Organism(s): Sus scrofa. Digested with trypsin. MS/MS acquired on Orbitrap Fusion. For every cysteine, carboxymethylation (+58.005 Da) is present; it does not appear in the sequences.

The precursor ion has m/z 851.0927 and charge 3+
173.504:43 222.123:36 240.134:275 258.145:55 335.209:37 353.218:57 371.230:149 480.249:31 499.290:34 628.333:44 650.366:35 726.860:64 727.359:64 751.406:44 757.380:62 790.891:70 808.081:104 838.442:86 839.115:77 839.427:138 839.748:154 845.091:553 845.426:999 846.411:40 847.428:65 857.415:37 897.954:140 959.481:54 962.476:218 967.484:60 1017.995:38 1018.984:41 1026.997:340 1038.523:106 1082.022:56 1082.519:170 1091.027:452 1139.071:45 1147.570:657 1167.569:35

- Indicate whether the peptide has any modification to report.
  None.

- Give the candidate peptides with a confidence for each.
  EKLQEETLQREEAESTLQSFR
Confidence: confident
Other possibilities: none close

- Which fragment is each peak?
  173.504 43 n/a
222.123 36 n/a
240.134 275 b2-H2O
258.145 55 b2
335.209 37 n/a
353.218 57 b3-H2O
371.230 149 b3
480.249 31 n/a
499.290 34 b4
628.333 44 b5
650.366 35 y5
726.860 64 y12++
727.359 64 y12++ isotope
751.406 44 y6
757.380 62 b6
790.891 70 y13++
808.081 104 y20+++
838.442 86 y7
839.115 77 n/a
839.427 138 n/a
839.748 154 n/a
845.091 553 precursor-H2O+++
845.426 999 precursor-NH3+++
846.411 40 n/a
847.428 65 y14++
857.415 37 b14++
897.954 140 y15++
959.481 54 n/a
962.476 218 y16++
967.484 60 y8
1017.995 38 y17-H2O++
1018.984 41 n/a
1026.997 340 y17++
1038.523 106 y9
1082.022 56 y18-H2O++
1082.519 170 n/a
1091.027 452 y18++
1139.071 45 y19-NH3++
1147.570 657 y19++
1167.569 35 y10